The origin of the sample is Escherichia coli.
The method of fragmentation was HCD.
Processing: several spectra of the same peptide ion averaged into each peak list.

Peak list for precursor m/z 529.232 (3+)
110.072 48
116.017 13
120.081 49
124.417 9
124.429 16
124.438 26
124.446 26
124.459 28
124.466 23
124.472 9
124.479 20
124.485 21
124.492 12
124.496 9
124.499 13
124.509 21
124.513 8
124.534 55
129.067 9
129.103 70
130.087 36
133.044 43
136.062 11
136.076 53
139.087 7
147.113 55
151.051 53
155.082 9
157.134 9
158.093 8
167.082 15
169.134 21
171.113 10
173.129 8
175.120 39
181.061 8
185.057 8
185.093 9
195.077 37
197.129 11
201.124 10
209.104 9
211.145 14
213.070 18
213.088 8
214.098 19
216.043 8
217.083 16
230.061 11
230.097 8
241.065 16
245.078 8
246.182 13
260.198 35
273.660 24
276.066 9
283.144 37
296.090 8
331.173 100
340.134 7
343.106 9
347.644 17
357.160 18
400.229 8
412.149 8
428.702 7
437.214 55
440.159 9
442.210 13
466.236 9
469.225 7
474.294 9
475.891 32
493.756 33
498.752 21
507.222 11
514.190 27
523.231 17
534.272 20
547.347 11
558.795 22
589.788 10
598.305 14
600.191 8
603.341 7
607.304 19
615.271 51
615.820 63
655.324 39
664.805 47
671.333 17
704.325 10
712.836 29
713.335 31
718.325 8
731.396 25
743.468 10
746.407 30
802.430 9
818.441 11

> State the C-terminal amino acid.
Residue: arginine (R).

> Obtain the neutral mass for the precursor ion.
That works out to 1584.674 Da: (m/z − 1.00728) × 3.

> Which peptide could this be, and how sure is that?
C(+57.02)PVY(+79.97)LPDDRTNR
Assignment confidence: 99%
Also possible: none found

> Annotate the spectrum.
* 175.12 = y(1)
* 273.66 = y(4)^2
* 331.17 = y(5)^2
* 437.21 = y(7)^2
* 493.76 = y(8)^2
* 615.27 = y(9)^2
* 664.81 = y(10)^2
* 713.34 = y(11)^2
* 475.89 = y(11)^3
* 357.16 = b(3)
* 600.19 = b(4)
* 158.09 = y(1)-17
* 428.70 = y(7)-17^2
* 704.33 = y(11)-18^2
* 133.04 = a(1)
* 230.10 = a(2)
* 523.23 = p-18^3
* 440.16 = PVY(+79.97) internal
* 136.08 = imm(Y)
* 216.04 = imm(Y(ph))